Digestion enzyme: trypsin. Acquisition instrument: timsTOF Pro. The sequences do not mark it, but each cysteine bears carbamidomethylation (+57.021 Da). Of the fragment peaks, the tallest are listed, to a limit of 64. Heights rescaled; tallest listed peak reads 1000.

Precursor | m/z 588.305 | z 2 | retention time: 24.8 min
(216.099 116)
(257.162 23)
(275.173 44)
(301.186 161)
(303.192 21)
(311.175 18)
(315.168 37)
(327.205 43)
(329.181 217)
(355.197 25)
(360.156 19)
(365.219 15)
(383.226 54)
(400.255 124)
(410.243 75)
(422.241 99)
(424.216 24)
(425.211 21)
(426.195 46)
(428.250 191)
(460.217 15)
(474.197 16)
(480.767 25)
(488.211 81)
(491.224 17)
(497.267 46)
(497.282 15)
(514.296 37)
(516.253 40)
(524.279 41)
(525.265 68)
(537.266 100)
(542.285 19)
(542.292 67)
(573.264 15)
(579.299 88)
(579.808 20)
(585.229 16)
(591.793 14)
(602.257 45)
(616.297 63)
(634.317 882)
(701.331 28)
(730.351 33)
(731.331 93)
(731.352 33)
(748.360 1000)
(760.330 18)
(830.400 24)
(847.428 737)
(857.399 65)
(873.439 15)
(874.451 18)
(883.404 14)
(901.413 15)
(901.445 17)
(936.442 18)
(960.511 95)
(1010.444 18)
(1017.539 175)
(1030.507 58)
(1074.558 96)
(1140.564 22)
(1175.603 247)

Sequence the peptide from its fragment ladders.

Precursor record: m/z 588.305 | charge 2+ | neutral mass 1174.595 Da.

Reading from the C-terminal end, the y series starts at water plus a proton (19.018):
y2 275.173: +256.155 = a gap that fits K + Q (order open)
y3 422.241: +147.068 = F
y4 537.266: +115.025 = D
y5 634.317: +97.051 = P
y6 748.360: +114.043 = N
y7 847.428: +99.068 = V
y8 960.511: +113.083 = L/I
y9 1017.539: +57.028 = G
y10 1074.558: +57.019 = G
Delta mass, final y ion to intact peptide (MH+): 101.04 = T

Here is the b series, read from the N-terminus and starting from a proton (1.007):
b? 216.099: +215.092 = a gap that fits N + T, or Q + S (order open)
b? 329.181: +113.082 = L/I
b? 428.250: +99.069 = V
b? 542.292: +114.042 = N
b? 901.445: +359.153 = a gap, not read here
(MH+ - H2O) less the final b ion: 256.15 = a gap that fits K + Q (order open)

Putting the steps together: TGGLVNPDF{256.155}. This is not a full sequence. L is written for L/I.

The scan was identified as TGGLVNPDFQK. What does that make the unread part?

256.155 = QK (calculated 256.154)
The whole peptide comes to 1174.598 Da, against 1174.595 measured.

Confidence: 0.99
Peaks accounted for: 275.173 (y2+), 422.241 (y3+), 537.266 (y4+), 634.317 (y5+), 748.360 (y6+), 847.428 (y7+), 424.216 (y7++), 960.511 (y8+), 480.767 (y8++), 1017.539 (y9+), 1074.558 (y10+), 216.099 (b3+), 329.181 (b4+), 428.250 (b5+), 542.292 (b6+), 901.445 (b9+), 257.162 (y2-H2O+), 616.297 (y5-H2O+), 730.351 (y6-H2O+), 731.331 (y6-NH3+), 830.400 (y7-NH3+), 311.175 (b4-H2O+), 410.243 (b5-H2O+), 524.279 (b6-H2O+), 525.265 (b6-NH3+), 301.186 (a4+), 400.255 (a5+), 514.296 (a6+), 579.299 (parent-H2O++), 1175.603 (parent+), 327.205 (internal-LVN), 360.156 (internal-PDF), 426.195 (internal-VNPD), 474.197 (internal-NPDF), 488.211 (internal-PDFQ)